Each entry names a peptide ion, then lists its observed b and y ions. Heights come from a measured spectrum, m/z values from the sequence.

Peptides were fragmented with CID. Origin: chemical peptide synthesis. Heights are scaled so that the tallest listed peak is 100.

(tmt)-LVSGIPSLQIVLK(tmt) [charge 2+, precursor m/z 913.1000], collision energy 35
343.254	11	b1
376.276	11	y1
442.323	13	b2
489.360	15	y2
529.355	10	b3
586.376	47	b4
588.428	13	y3
699.460	64	b5
701.512	8	y4
829.571	7	y5
883.545	3	b7
942.655	3	y6
996.629	4	b8
1029.687	3	y7
1124.688	7	b9
1126.740	100	y8
1237.772	7	b10
1239.824	4	y9
1296.845	7	y10
1336.840	7	b11
1383.877	13	y11
1449.924	5	b12
1482.946	8	y12

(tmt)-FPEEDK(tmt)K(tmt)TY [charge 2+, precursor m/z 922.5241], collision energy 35
377.239	34	b1
474.291	1	b2
499.326	34	y4++
556.839	5	y5++
602.834	2	b6++
603.334	11	b3
621.361	10	y6++
640.387	6	y3
685.882	1	y7++
732.377	12	b4
734.408	94	y8++
781.463	23	b7++
831.987	21	b8++
847.404	87	b5
997.645	100	y4
1112.672	15	y5
1204.661	4	b6
1241.714	14	y6
1370.757	4	y7
1467.810	80	y8

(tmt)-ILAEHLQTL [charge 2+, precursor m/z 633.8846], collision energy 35
343.254	7	b1
361.208	3	y3
397.242	32	b5++
453.784	17	b6++
456.338	3	b2
462.761	11	y8++
474.292	2	y4
517.813	100	b7++
527.375	5	b3
568.337	30	b8++
611.351	8	y5
656.418	11	b4
740.394	2	y6
793.477	17	b5
811.431	1	y7
906.561	22	b6
924.515	2	y8

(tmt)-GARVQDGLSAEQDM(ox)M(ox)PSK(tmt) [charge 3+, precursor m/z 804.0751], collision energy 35
428.746	83	b6++
560.361	50	y3
657.354	33	b11++
707.396	8	y4
721.383	8	b12++
778.897	100	b13++
852.415	25	b14++
854.431	17	y5
856.484	8	b6
925.932	17	b15++
1554.734	17	y12

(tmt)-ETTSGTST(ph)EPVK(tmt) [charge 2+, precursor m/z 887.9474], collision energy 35
359.213	10	b1
376.276	47	y1
460.260	8	b2
475.344	9	y2
485.246	6	y6++
535.770	2	y7++
561.308	14	b3
564.281	4	y8++
572.397	100	y3
607.797	3	y9++
648.340	12	b4
658.321	10	y10++
701.440	95	y4
705.362	12	b5
708.845	13	y11++
806.409	53	b6
893.441	4	b7
969.486	4	y6
1070.533	6	y7
1074.455	3	b8
1127.555	11	y8
1203.498	16	b9
1214.587	5	y9
1300.551	6	b10
1315.634	2	y10
1399.619	12	b11
1416.682	8	y11

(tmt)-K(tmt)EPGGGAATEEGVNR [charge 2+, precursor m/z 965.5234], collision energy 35
445.252	22	y4
528.316	2	b7++
530.755	1	y11++
559.265	7	y12++
563.835	2	b8++
574.294	18	y5
587.428	34	b1
614.359	1	b9++
672.313	2	y14++
678.880	8	b10++
703.337	3	y6
716.471	56	b2
743.401	5	b11++
771.912	8	b12++
804.385	5	y7
813.523	1	b3
821.446	9	b13++
870.545	4	b4
875.422	4	y8
878.468	15	b14++
927.566	7	b5
946.459	2	y9
984.588	4	b6
1003.480	2	y10
1055.625	6	b7
1060.502	5	y11
1117.523	5	y12
1126.662	7	b8
1214.576	100	y13
1227.710	3	b9
1343.619	24	y14
1356.752	24	b10
1485.795	24	b11
1542.816	2	b12
1641.885	2	b13
1755.928	11	b14

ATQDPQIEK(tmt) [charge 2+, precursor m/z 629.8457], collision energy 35
301.151	4	b3
376.276	62	y1
416.178	42	b4
422.260	67	y5++
479.774	15	y6++
505.318	80	y2
513.230	8	b5
543.803	37	y7++
594.327	24	y8++
618.402	33	y3
641.289	5	b6
746.461	8	y4
754.373	41	b7
843.514	100	y5
883.416	29	b8
958.541	36	y6
1086.599	3	y7

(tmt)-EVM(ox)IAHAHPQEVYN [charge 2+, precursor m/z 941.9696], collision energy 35
359.213	4	b1
458.281	4	b2
499.271	1	b7++
524.235	1	y4
567.800	10	b8++
605.317	4	b3
616.326	1	b9++
652.294	2	y5
680.356	15	b10++
713.333	24	y12++
718.401	6	b4
744.877	53	b11++
749.346	53	y6
762.867	42	y13++
789.438	14	b5
794.411	100	b12++
875.943	88	b13++
886.405	15	y7
926.497	15	b6
957.442	5	y8
997.534	29	b7
1094.501	9	y9
1134.593	89	b8
1165.538	5	y10
1278.623	2	y11
1425.658	2	y12
1524.726	2	y13

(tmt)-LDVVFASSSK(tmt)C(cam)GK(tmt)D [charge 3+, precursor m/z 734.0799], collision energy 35
343.254	16	b1
458.281	71	b2
491.303	4	y2
533.310	8	y5++
548.324	16	y3
557.350	28	b3
576.826	18	y6++
620.342	27	y7++
656.418	36	b4
663.858	19	y8++
699.377	45	y9++
708.355	26	y4
746.942	14	b10++
772.911	36	y10++
803.486	15	b5
822.445	40	y11++
826.958	5	b11++
855.468	6	b12++
871.979	100	y12++
874.524	16	b6
929.493	56	y13++
961.556	6	b7
1048.588	1	b8
1065.613	6	y5
1135.620	2	b9
1152.645	5	y6
1239.677	6	y7
1326.709	5	y8
1397.746	2	y9
1544.814	1	y10

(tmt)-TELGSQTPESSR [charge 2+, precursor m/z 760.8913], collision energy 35
262.151	3	y2
331.218	28	b1
349.183	46	y3
460.260	91	b2
478.226	3	y4
573.345	47	b3
575.278	58	y5
630.366	31	b4
676.326	25	y6
717.398	24	b5
804.385	13	y7
845.457	52	b6
891.417	23	y8
946.504	100	b7
948.438	92	y9
1043.557	5	b8
1061.522	77	y10
1172.600	61	b9
1190.565	39	y11
1259.632	7	b10
1346.664	16	b11

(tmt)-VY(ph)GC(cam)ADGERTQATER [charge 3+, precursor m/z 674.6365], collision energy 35
329.239	2	b1
405.209	2	y3
431.230	11	y7++
476.246	4	y4
495.752	2	y8++
524.263	100	y9++
572.268	3	b2
581.776	5	y10++
604.305	3	y5
617.295	4	y11++
629.290	3	b3
659.278	6	b9++
705.353	7	y6
709.802	1	b10++
725.821	1	y13++
773.832	2	b11++
789.320	4	b4
809.350	5	b12++
847.335	3	y14++
860.357	5	b5
861.454	3	y7
924.395	19	b14++
975.384	57	b6
1032.406	2	b7
1047.518	1	y9
1161.448	3	b8
1162.545	1	y10

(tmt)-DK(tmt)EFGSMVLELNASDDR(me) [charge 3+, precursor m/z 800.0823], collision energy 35
304.162	15	y2
345.197	7	b1
351.731	1	b2++
402.696	3	y7++
416.252	8	b3++
419.188	1	y3
489.787	5	b4++
506.221	4	y4
518.297	6	b5++
561.813	22	b6++
573.293	3	y10++
577.258	8	y5
627.334	75	b7++
676.868	100	b8++
682.330	2	y12++
691.301	22	y6
702.455	4	b2
710.840	2	y13++
733.410	60	b9++
784.375	12	y14++
804.385	3	y7
831.498	6	b3
848.896	4	y15++
854.473	37	b11++
911.495	22	b12++
933.427	23	y8
947.013	11	b13++
978.566	3	b4
990.529	4	b14++
1027.525	8	y16++
1035.588	1	b5
1046.511	24	y9
1048.043	35	b15++
1105.556	28	b16++
1122.620	18	b6
1145.580	6	y10
1253.660	4	b7
1276.620	2	y11
1352.728	4	b8
1363.652	1	y12
1420.674	2	y13
1465.812	2	b9
1567.742	1	y14
1594.855	2	b10

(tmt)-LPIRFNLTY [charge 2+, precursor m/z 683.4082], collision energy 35
283.129	2	y2
343.254	31	b1
355.250	3	b4++
485.805	8	b6++
542.347	10	b7++
553.391	6	b3
592.871	31	b8++
657.324	1	y5
709.492	1	b4
813.425	2	y6
926.509	1	y7
970.604	2	b6
1023.562	100	y8
1083.688	5	b7
1184.735	2	b8

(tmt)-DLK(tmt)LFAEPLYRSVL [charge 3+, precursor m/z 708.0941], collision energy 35
231.170	1	y2
345.197	10	b1
375.729	2	y6++
408.273	14	b3++
424.255	2	y7++
458.281	4	b2
464.815	20	b4++
474.303	2	y4
524.295	20	y9++
538.349	45	b5++
573.868	37	b6++
597.830	4	y10++
637.367	14	y5
638.389	100	b7++
654.372	1	y11++
686.916	23	b8++
743.458	26	b9++
750.451	3	y6
815.539	2	b3
824.989	12	b10++
833.000	6	y12++
847.504	59	y7
889.543	32	y13++
903.040	2	b11++
928.623	7	b4
976.546	12	y8
996.090	3	b13++
1047.583	14	y9
1075.692	1	b5
1146.729	2	b6
1194.652	7	y10
1275.771	3	b7
1307.736	4	y11